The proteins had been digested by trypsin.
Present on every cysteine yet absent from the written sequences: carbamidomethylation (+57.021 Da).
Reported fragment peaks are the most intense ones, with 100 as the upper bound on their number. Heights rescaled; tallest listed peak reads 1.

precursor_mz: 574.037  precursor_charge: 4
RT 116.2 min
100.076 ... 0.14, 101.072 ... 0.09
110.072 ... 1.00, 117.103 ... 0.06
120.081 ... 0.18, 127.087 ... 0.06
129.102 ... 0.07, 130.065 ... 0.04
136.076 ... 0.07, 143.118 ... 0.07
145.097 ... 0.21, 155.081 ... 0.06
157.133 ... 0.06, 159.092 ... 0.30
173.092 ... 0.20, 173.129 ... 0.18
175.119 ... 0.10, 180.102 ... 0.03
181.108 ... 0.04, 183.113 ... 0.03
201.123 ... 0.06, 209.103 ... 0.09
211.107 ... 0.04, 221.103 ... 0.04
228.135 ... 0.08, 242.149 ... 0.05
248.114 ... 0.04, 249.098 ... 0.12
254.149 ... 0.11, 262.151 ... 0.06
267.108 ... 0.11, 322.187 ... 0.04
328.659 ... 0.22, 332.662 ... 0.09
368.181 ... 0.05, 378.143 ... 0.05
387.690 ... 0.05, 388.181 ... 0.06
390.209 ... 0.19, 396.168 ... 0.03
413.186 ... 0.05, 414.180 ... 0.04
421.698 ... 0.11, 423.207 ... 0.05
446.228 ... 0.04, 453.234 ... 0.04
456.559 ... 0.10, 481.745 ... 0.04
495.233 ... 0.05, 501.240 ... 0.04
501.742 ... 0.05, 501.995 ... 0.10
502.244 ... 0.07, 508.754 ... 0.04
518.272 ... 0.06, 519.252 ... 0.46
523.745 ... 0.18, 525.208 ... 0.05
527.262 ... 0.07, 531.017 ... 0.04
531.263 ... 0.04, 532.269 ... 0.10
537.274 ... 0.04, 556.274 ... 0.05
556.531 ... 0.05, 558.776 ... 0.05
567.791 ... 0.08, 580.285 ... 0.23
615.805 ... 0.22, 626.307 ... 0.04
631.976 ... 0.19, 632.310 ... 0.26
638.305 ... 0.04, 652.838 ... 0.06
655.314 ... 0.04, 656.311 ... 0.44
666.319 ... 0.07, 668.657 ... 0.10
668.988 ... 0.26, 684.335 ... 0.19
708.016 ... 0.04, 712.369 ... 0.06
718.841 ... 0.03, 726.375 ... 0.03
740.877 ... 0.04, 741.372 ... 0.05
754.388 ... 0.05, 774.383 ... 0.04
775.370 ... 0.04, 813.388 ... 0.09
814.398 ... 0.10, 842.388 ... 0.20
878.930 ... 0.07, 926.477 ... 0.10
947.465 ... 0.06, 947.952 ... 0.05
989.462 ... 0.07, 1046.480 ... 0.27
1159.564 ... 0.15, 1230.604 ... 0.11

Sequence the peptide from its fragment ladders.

The precursor's neutral mass is 2292.119 Da, given m/z 574.037 and charge 4+.

y-ion series, C-terminus onward, starting at 19.018 (water plus a proton):
y1 175.119: +156.101 = R
y2 262.151: +87.032 = S
y3 390.209: +128.058 = Q
y4 519.252: +129.043 = E
y5 656.311: +137.059 = H
y6 842.388: +186.077 = W
y7 989.462: +147.074 = F
y8 1046.480: +57.018 = G
y9 1159.564: +113.084 = L/I
y10 1230.604: +71.040 = A
MH+ minus the last y ion: 1062.52 = a gap (residues unknown)

b ions, from the N-terminus, starting at a proton (1.007):
b2 173.092: +172.085 = a gap, perhaps A + T
b? 537.274: +364.182 = a gap (residues unknown)
b? 666.319: +129.045 = E
b? 813.388: +147.069 = F
b? 926.477: +113.089 = L/I

b 926.477 plus y 1230.604 differs from the neutral mass plus two protons by 137.05 = H

Partial sequence: [172.085 Da][364.182 Da]EFLHALGFWHEQSR. Each L may be isoleucine.

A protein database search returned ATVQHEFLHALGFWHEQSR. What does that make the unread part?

Gap 172.085 -> AT (172.085)
Gap 364.182 -> VQH (364.186)
The peptide's calculated mass is 2292.119 Da.

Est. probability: 99%
Matched peaks:
101.072: Q immonium
110.072: H immonium
120.081: F immonium
145.097: a2
155.081: b2-H2O
159.092: W immonium
173.092: b2
173.129: internal TV-CO
175.119: y1
181.108: internal HA-CO
183.113: internal TV-H2O
201.123: internal TV
209.103: internal HA
228.135: internal VQ
242.149: internal ALG
249.098: internal HE-H2O
254.149: b3-H2O
262.151: y2
267.108: internal HE
322.187: internal LHA
328.659: y5++
390.209: y3
396.168: internal HEF-H2O
413.186: y6-NH3++
414.180: internal HEF
421.698: y6++
456.559: y11+++
495.233: y7++
501.240: y4-H2O
519.252: y4
523.745: y8++
527.262: internal HEFL
531.017: y17++++
531.263: y17++++ isotope
532.269: b9++
537.274: b5
556.274: y18++++
567.791: b10++
580.285: y9++
615.805: y10++
631.976: y15+++
632.310: y15+++ isotope
638.305: y5-H2O
652.838: b12++
656.311: y5
666.319: b6
684.335: y11++
726.375: b13++
740.877: y12++
741.372: y18+++
813.388: b7
842.388: y6
878.930: y14++
926.477: b8
947.465: y15++
989.462: y7
1046.480: y8
1159.564: y9
1230.604: y10